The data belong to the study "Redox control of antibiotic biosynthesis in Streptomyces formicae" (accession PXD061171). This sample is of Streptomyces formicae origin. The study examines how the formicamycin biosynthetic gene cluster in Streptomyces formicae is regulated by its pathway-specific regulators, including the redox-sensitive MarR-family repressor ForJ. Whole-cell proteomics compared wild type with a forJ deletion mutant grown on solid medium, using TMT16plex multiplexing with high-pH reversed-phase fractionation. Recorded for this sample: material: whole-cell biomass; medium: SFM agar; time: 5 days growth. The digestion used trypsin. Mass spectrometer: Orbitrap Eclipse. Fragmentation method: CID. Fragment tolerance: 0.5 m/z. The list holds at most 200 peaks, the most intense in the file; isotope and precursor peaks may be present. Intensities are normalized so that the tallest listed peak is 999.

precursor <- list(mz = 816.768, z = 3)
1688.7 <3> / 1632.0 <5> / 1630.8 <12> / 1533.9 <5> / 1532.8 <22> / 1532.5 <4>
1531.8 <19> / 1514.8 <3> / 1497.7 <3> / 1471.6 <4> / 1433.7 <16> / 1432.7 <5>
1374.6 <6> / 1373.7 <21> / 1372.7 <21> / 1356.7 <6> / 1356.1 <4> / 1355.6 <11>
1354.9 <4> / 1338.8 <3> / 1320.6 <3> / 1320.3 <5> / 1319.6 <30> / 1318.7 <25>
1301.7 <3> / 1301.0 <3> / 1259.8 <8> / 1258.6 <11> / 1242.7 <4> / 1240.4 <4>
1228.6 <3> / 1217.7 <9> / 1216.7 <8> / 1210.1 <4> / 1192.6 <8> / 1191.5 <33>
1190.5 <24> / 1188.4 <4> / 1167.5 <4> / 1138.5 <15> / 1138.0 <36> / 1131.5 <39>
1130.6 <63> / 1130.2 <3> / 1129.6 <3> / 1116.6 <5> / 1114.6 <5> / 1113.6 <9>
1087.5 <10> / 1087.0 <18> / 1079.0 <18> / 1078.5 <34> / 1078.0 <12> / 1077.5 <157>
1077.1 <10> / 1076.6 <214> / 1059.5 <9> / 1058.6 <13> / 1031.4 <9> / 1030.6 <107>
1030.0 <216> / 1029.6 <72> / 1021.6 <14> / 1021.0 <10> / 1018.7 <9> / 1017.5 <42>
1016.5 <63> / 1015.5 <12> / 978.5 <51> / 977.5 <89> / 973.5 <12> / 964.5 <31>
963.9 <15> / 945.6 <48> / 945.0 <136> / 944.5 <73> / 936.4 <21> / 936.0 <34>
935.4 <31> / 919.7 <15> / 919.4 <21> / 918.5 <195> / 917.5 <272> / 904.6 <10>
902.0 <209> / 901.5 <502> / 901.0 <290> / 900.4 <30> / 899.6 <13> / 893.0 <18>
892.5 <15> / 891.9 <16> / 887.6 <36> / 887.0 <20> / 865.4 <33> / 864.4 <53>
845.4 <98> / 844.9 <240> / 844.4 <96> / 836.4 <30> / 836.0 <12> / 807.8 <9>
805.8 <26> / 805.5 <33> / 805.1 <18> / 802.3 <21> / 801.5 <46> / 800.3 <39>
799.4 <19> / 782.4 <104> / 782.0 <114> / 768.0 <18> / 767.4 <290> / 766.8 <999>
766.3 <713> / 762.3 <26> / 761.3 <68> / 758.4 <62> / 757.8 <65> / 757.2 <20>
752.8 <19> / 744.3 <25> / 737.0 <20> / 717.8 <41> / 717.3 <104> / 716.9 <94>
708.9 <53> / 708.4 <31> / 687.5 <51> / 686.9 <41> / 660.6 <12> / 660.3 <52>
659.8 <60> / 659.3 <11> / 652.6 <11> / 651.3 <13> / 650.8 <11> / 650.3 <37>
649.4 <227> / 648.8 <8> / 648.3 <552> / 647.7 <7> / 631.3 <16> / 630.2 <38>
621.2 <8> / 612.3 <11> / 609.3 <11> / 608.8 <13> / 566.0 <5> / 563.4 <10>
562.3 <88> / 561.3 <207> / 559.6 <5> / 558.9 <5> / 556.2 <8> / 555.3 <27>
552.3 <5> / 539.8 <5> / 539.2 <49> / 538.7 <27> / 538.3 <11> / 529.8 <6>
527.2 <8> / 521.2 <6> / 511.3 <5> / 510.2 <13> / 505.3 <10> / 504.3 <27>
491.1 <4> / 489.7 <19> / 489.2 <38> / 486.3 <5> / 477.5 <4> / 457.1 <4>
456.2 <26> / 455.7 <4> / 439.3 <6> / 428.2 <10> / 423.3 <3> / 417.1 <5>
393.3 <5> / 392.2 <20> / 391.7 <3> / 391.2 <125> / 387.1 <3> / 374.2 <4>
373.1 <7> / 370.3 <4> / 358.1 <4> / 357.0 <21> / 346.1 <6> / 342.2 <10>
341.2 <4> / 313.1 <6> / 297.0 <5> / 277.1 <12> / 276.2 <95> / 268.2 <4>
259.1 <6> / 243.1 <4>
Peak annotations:
* 276.2 = y2
* 391.2 = y3
* 504.3 = y4
* 561.3 = y5
* 648.3 = y6
* 761.3 = y7
* 917.5 = y9
* 1016.5 = y10
* 1130.6 = y11
* 1372.7 = y13
* 686.9 = y13^2
* 864.4 = b5
* 977.5 = b6
* 1076.6 = b7
* 1190.5 = b8
* 1318.7 = b9
* 716.9 = b10^2
* 766.8 = b11^2
* 844.9 = b13^2
* 901.5 = b14^2
* 945.0 = b15^2
* 1030.0 = b17^2
* 562.3 = y5 iso1
* 762.3 = y7 iso1
* 865.4 = b5 iso1
* 918.5 = y9 iso1
* 978.5 = b6 iso1
* 1017.5 = y10 iso1
* 1131.5 = y11 iso1
* 1373.7 = y13 iso1
Peptide call: [+304.2071]-SLDDELVNQNVVGISGIDTR (99%)
Protein match: Carbamoyl phosphate synthase small chain (carA, A0A291Q454)
Residues: 105-124
Protein's organism: Streptomyces formicae